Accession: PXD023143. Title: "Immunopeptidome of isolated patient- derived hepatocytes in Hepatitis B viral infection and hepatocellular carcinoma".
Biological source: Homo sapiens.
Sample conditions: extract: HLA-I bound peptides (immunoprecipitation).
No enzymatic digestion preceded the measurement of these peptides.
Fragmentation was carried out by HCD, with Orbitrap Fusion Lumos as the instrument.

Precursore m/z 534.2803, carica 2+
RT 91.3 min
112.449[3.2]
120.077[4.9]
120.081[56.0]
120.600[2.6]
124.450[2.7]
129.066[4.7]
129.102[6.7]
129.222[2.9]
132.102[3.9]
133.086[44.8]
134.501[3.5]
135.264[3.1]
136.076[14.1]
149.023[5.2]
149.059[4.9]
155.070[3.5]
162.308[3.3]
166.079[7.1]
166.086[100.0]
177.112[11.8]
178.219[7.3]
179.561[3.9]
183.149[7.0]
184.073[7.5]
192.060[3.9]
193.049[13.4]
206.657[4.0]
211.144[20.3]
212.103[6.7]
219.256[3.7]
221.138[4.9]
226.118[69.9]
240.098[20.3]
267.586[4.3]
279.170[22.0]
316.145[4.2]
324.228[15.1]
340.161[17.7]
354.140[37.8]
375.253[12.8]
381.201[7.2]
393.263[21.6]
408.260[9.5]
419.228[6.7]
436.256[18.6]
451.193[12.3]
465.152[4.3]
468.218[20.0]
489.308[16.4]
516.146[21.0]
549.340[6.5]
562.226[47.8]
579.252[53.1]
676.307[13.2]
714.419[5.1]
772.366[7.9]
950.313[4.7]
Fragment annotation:
- immonium F, 120.081
- y1, 166.086
- internal-PL-28, 183.149
- internal-PL, 211.144
- a2, 212.103
- internal-PQ, 226.118
- b2, 240.098
- y2, 279.170
- internal-PLI, 324.228
- internal-QNP, 340.161
- b3, 354.140
- internal-PQPL, 436.256
- b4, 451.193
- internal-QNPQ, 468.218
- y4, 489.308
- internal-PQPLI, 549.340
- b5-17, 562.226
- b5, 579.252
- b6, 676.307
- y6, 714.419
- b7-17, 772.366
Top candidate: [-17.0265]-QQNPQPLIF
ID confidence: 0.99
Chemical formula: C50H74N12O14
Error: +1.2 ppm
Share of listed intensity explained: 67%
Bonds covered: 7 of 8
Protein match: AH receptor-interacting protein (AIP, O00170)